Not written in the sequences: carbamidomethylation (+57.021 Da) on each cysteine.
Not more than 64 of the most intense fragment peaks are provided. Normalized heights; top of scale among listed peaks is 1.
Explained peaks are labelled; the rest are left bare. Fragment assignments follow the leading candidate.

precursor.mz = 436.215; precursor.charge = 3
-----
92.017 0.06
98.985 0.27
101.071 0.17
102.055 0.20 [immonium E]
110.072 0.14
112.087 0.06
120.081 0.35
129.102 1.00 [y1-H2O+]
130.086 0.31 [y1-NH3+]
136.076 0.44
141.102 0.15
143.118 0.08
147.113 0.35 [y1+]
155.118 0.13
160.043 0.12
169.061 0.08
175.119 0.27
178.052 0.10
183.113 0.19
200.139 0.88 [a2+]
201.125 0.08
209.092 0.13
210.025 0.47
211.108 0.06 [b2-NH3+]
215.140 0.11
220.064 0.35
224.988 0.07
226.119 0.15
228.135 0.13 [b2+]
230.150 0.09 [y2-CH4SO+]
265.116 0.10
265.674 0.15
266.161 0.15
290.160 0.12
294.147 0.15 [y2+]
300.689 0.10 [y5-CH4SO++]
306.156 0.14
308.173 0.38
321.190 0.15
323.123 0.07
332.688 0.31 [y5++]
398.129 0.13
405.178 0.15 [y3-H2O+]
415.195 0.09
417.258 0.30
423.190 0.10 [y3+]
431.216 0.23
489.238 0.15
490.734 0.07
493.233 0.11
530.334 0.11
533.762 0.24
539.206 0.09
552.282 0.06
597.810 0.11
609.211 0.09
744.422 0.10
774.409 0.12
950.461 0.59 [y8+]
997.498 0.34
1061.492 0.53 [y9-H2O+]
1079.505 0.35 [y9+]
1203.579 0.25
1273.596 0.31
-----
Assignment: NLEGNDLKEM[Oxidation]K (0.99)
Formula: C53H91N15O21S; Theoretical neutral mass: 1305.6235 Da; Matched intensity: 39%; Cleavages seen: 6 of 10; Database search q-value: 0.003; Protein's organism: Flavobacterium johnsoniae

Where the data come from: This one is from Flavobacterium johnsoniae. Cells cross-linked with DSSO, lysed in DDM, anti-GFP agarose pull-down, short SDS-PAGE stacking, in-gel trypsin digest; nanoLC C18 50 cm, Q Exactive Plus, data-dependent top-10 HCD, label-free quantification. Sample conditions: strain: CJ1827 (streptomycin-resistant derivative of ATCC 17061); material: cell lysate; medium: Casitone Yeast Extract (CYE); extract: anti-GFP co-immunoprecipitation after DSSO cross-linking. The protein sample was treated with trypsin for digestion. The mass spectrometer used for acquisition was Q Exactive Plus. Peaks come from MaxQuant's processed lists, in which most multiply charged fragments are given as 1+.